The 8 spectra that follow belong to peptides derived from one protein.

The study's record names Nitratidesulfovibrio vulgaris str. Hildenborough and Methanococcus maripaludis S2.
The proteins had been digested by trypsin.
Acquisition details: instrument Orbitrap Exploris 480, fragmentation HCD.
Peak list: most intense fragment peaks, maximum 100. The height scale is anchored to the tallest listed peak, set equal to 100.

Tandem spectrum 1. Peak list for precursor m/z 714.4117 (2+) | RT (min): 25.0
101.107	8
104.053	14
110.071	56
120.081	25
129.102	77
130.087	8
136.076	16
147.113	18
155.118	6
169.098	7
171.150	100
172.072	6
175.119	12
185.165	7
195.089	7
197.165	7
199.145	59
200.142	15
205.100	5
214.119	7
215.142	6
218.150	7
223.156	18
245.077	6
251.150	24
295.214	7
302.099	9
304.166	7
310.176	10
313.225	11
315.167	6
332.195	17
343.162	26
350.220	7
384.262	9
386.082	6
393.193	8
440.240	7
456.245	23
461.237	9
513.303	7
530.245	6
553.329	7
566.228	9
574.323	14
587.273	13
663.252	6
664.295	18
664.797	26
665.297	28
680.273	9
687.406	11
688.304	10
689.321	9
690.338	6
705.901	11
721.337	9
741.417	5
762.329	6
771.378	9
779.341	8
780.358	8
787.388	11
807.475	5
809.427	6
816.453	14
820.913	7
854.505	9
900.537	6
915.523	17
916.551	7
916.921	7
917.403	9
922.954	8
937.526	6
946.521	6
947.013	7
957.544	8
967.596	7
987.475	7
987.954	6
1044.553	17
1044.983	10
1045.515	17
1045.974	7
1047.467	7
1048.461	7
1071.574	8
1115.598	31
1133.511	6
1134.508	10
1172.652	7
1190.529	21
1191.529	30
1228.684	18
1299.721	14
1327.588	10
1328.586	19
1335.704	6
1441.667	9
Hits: {"KAIAEVEILENAK": "very strong"}
Ions assigned: a1 101.11; y1-18 129.10; y1-17 130.09; y1 147.11; b2 200.14; y2 218.15; b3-18 295.21; b3 313.23; y3-17 315.17; y3 332.20; b4 384.26; y4 461.24; b5 513.30; y5 574.32; y6 687.41; precursor-17(2+) 705.90; b7 741.42; y7 816.45; b8 854.51; y8 915.52; b9 967.60; y9 1044.55; y10 1115.60; y11 1228.68; y12 1299.72
Probable co-eluting peptide: VVVNGNADHAPGNTMDEGFVVIHGSSGDVTGHSMR (5+, m/z 713.54): y1 175.12; b2 199.15; y3 393.19; y5 587.27; y7 787.39; y11 1133.51; y12 1190.53; y13 1327.59

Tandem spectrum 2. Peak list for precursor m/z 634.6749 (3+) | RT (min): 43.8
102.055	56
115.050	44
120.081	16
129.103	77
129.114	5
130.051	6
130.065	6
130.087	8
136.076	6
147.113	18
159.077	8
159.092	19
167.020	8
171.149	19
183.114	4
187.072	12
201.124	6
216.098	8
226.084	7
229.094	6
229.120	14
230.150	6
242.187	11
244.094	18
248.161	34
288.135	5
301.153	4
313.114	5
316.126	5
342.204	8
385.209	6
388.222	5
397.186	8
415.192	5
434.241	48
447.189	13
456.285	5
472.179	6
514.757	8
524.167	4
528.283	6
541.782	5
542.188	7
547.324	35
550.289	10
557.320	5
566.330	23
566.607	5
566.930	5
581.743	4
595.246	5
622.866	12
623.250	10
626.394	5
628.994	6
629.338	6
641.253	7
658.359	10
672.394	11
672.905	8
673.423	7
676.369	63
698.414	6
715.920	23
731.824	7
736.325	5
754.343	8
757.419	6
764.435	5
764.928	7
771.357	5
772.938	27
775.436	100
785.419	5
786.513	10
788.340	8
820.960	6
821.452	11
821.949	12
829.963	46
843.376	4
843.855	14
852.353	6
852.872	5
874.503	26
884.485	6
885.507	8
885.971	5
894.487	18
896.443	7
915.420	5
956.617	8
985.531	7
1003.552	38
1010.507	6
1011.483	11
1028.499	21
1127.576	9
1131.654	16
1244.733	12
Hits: {"GGENNSVLKEVVEIWTK": "very strong"}
Ions assigned: imm(E) 102.06; b2 115.05; y1-18 129.10; y1-17 130.09; y1 147.11; int. GE-28 159.08; imm(W) 159.09; int. GE 187.07; int. EV-28 201.12; a3 216.10; b3-18 226.08; int. NN 229.09; int. EV 229.12; y2-18 230.15; int. LK 242.19; b3 244.09; y2 248.16; int. WT 288.14; int. NSV 301.15; int. NNS 316.13; int. VEI 342.20; y6(2+) 388.22; int. NNSV 415.19; y3 434.24; int. KEVV 456.29; b5 472.18; b10(2+) 514.76; int. VEIW 528.28; b6-17 542.19; y4 547.32; y9-18(2+) 557.32; y9(2+) 566.33; y10(2+) 622.87; precursor-17(3+) 628.99; b7-17 641.25; y5-18 658.36; y11(2+) 672.39; y5 676.37; y12(2+) 715.92; b8-17 754.34; y6-18 757.42; y13-17(2+) 764.44; b8 771.36; y13(2+) 772.94; y6 775.44; y14-18(2+) 820.96; y14-17(2+) 821.45; y14-17(2+)+i 821.95; y14(2+) 829.96; y7 874.50; y15-17(2+) 885.97; y15(2+) 894.49; y8-18 985.53; y8 1003.55; b10-18 1010.51; b10-17 1011.48; b10 1028.50; b11 1127.58; y9 1131.65; y10 1244.73

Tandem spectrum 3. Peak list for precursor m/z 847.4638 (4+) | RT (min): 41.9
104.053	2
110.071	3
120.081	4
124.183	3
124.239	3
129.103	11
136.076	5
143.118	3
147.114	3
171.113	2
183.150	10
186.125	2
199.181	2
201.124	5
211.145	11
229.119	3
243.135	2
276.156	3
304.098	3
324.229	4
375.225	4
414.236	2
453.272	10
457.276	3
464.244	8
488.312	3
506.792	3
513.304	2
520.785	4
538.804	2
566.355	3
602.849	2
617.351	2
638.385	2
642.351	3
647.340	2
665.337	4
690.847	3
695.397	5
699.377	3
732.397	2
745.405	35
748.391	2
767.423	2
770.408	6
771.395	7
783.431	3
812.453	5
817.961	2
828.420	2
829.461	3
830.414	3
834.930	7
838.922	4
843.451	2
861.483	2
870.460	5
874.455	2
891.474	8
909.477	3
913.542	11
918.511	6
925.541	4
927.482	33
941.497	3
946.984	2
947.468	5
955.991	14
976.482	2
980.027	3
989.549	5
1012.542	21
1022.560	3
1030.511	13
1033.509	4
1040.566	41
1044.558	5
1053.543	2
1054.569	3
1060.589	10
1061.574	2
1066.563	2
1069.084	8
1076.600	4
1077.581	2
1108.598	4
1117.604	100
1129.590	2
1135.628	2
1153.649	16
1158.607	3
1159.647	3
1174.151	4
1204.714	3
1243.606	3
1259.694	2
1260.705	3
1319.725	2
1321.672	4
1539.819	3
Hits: {"DLGKVEEVGLIPLIEIEGYDKYPAKEIVEK": "very strong"}
Ions assigned: y1-18 129.10; imm(Y) 136.08; int. LG-28 143.12; y1 147.11; int. LG 171.11; int. IP-28 183.15; int. GK 186.13; a2 201.12; int. IP 211.15; b2 229.12; int. IE 243.14; y2 276.16; int. LIP 324.23; y3 375.23; b4 414.24; int. PLIE 453.27; y8(2+) 457.28; b9(2+) 464.24; y4 488.31; b5 513.30; b10(2+) 520.79; y9(2+) 538.80; int. PLIEI 566.36; y10(2+) 602.85; y5 617.35; int. PAKEIV 638.39; b6 642.35; int. PLIEIE 695.40; y19(3+) 745.41; y13(2+) 770.41; b7 771.40; y14(2+) 834.93; b8 870.46; y15(2+) 891.47; b9-18 909.48; y8 913.54; b9 927.48; y16-18(2+) 946.98; y16-17(2+) 947.47; y16(2+) 955.99; y17(2+) 1012.54; b10-18 1022.56; b10 1040.57; y18(2+) 1069.08; y9 1076.60; y19-18(2+) 1108.60; y19(2+) 1117.60; b11-18 1135.63; b11 1153.65; y20(2+) 1174.15; y10 1204.71; y11 1319.73; y13 1539.82
Probable co-eluting peptide: DMGMTVAAGMAIQVTAK (2+, m/z 847.91): b3 304.10; y8 861.48; y9 918.51; y10 989.55; y11 1060.59; y12 1159.65; y13 1260.71

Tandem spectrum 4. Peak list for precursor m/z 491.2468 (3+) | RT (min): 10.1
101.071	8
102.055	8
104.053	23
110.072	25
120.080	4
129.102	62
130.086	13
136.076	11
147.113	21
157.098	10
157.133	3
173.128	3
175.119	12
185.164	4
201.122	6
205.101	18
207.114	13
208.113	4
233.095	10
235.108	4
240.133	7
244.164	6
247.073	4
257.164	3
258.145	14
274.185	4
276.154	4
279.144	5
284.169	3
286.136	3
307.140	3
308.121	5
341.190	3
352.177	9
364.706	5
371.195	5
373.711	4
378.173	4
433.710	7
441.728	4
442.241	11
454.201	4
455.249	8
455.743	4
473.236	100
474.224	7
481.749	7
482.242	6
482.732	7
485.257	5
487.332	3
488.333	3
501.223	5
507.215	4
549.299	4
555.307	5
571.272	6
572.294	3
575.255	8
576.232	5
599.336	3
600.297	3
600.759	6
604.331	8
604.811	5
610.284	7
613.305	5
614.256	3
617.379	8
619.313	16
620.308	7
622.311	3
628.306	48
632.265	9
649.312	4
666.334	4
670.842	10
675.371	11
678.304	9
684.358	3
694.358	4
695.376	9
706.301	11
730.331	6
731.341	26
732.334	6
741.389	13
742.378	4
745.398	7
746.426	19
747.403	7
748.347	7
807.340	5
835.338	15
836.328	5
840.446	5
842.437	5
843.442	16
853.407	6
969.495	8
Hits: {"MDQKEVIGETGHK": "very strong"}
Ions assigned: imm(Q) 101.07; imm(E) 102.06; imm(M) 104.05; imm(H) 110.07; y1-18 129.10; y1-17 130.09; y1 147.11; b2 247.07; y2 284.17; b5-17(2+) 308.12; y3 341.19; y7(2+) 371.20; y4 442.24; y9(2+) 485.26; y10(2+) 549.30; y11-18(2+) 604.33; y11-17(2+) 604.81; y6-18 610.28; b5-18 614.26; y6 628.31; b5 632.27; y12(2+) 670.84; b6 731.34; y7 741.39; y8 840.45; y9 969.50

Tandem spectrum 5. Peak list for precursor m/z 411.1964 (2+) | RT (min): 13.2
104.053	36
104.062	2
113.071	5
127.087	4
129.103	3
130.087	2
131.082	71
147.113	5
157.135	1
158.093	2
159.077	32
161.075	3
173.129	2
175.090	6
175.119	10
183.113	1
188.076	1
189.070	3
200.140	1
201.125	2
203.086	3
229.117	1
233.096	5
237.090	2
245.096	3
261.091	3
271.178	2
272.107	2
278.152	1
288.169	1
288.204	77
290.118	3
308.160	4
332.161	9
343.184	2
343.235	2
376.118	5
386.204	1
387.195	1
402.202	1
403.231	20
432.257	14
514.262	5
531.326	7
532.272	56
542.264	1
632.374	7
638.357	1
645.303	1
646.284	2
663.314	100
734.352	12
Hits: {"SAMEDIR": "very strong"}
Ions assigned: imm(M) 104.05; a2 131.08; y1-17 158.09; b2 159.08; int. AM-28 175.09; y1 175.12; int. DI-28 201.13; int. AM 203.09; int. DI 229.12; int. ME-28 233.10; int. ME 261.09; y2-17 271.18; b3-18 272.11; y2 288.20; b3 290.12; y5(2+) 332.16; int. MED 376.12; y3-17 386.20; y3 403.23; y4-18 514.26; y4 532.27; y5-18 645.30; y5-17 646.28; y5 663.31; y6 734.35

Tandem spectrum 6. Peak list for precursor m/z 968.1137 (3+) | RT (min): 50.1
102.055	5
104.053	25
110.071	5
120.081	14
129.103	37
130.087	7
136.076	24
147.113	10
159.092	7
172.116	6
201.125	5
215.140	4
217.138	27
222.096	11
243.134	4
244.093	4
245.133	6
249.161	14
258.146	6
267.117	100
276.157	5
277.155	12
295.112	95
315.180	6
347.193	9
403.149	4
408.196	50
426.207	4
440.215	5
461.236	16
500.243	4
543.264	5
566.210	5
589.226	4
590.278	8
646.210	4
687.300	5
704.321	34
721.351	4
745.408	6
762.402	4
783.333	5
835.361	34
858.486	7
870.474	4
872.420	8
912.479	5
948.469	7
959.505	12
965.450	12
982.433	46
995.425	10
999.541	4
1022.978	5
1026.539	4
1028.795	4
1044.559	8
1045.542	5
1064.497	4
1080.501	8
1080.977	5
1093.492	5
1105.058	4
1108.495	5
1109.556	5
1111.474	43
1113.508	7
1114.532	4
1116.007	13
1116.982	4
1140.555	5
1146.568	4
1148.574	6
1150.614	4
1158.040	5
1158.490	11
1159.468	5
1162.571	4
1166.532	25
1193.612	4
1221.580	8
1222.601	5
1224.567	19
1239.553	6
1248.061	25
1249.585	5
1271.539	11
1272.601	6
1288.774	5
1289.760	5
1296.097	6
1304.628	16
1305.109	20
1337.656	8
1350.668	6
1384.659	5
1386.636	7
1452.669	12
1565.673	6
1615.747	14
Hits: {"MYLYTADDWKYDLLEFMNENAEK": "strong"}
Ions assigned: imm(E) 102.06; imm(M) 104.05; imm(F) 120.08; y1-18 129.10; y1-17 130.09; imm(Y) 136.08; y1 147.11; imm(W) 159.09; int. LE-28 215.14; int. LE 243.13; int. NE 244.09; int. YL-28 249.16; y2-18 258.15; a2 267.12; y2 276.16; int. YL 277.16; b2 295.11; int. WK 315.18; y3 347.19; int. TADD 403.15; b3 408.20; y4 461.24; y5 590.28; y6-17 687.30; y6 704.32; b12(2+) 783.33; y7 835.36; y14(2+) 872.42; y15(2+) 965.45; y8 982.43; y16(2+) 1022.98; y17(2+) 1080.50; y9 1111.47; y18(2+) 1116.01; b9 1159.47; y19(2+) 1166.53; y10 1224.57; y20-17(2+) 1239.55; y20(2+) 1248.06; y21-17(2+) 1296.10; y11 1337.66; y12 1452.67; b12 1565.67; y13 1615.75

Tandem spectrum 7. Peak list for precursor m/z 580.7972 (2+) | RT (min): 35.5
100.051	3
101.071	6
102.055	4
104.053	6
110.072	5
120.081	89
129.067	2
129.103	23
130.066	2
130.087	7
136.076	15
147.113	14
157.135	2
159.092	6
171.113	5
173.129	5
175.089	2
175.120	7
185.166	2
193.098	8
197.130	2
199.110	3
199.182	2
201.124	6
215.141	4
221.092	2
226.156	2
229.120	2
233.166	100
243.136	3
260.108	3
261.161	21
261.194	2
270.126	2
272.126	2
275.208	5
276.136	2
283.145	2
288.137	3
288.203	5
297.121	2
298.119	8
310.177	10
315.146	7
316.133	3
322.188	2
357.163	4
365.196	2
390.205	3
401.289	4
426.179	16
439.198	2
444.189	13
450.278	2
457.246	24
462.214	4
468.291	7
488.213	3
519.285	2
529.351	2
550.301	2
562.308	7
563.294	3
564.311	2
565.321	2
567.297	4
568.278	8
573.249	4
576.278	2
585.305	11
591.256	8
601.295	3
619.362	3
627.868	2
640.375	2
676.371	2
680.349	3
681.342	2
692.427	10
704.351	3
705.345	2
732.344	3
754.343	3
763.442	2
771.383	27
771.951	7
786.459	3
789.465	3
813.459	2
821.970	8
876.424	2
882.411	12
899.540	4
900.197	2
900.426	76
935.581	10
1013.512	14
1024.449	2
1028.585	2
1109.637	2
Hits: {"FIEWQFYK": "very strong"}
Ions assigned: imm(Q) 101.07; imm(E) 102.06; imm(F) 120.08; y1-18 129.10; y1-17 130.09; imm(Y) 136.08; y1 147.11; imm(W) 159.09; int. IE-28 215.14; a2 233.17; int. IE 243.14; b2 261.16; int. QF 276.14; int. EW-28 288.14; int. EW-18 298.12; y2 310.18; int. WQ 315.15; int. EW 316.13; b3 390.21; int. EWQ-18 426.18; int. QFY 439.20; int. EWQ 444.19; y3 457.25; int. WQF 462.21; y4-18 567.30; y4-17 568.28; b4 576.28; y4 585.31; int. EWQF 591.26; b5 704.35; y5 771.38; y6-18 882.41; y6 900.43; y7 1013.51

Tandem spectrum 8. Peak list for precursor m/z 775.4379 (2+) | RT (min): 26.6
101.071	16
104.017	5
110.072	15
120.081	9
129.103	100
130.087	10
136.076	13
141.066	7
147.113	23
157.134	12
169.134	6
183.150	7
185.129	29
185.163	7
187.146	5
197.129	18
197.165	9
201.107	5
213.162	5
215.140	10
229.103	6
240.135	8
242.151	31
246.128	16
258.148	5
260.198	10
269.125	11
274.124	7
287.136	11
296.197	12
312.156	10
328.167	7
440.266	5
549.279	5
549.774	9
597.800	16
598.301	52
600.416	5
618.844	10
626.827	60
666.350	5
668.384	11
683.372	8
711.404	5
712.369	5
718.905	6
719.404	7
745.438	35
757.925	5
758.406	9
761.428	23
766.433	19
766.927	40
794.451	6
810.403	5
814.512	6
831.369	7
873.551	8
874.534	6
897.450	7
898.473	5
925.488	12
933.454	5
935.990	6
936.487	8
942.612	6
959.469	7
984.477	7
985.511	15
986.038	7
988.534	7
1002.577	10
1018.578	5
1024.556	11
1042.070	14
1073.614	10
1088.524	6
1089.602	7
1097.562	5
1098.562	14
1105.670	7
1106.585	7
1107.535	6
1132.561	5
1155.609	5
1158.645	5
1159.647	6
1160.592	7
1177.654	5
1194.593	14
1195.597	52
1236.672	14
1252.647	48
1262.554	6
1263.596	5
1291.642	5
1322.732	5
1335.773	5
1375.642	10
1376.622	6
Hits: {"ALIPMVMKEDKFK": "strong"}
Ions assigned: imm(F) 120.08; y1-18 129.10; y1-17 130.09; y1 147.11; a2 157.13; b2 185.13; y10(2+) 626.83; y5 666.35; y11(2+) 683.37; precursor-18(2+) 766.43; precursor-17(2+) 766.93; y6 794.45; y7 925.49; y8 1024.56; y9 1155.61; y10 1252.65

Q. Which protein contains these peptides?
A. Leucine--tRNA ligase (leuS, Q6LZD2, Methanococcus maripaludis).

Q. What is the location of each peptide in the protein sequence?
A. MDQKEVIGETGHK (1-13), FIEWQFYK (168-175), DLGKVEEVGLIPLIEIEGYDKYPAKEIVEK (355-384), GGENNSVLKEVVEIWTK (766-782), SAMEDIR (831-837), MYLYTADDWKYDLLEFMNENAEK (850-872), ALIPMVMKEDKFK (876-888), KAIAEVEILENAK (908-920).

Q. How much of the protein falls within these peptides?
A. 124 of 955 residues covered (13%).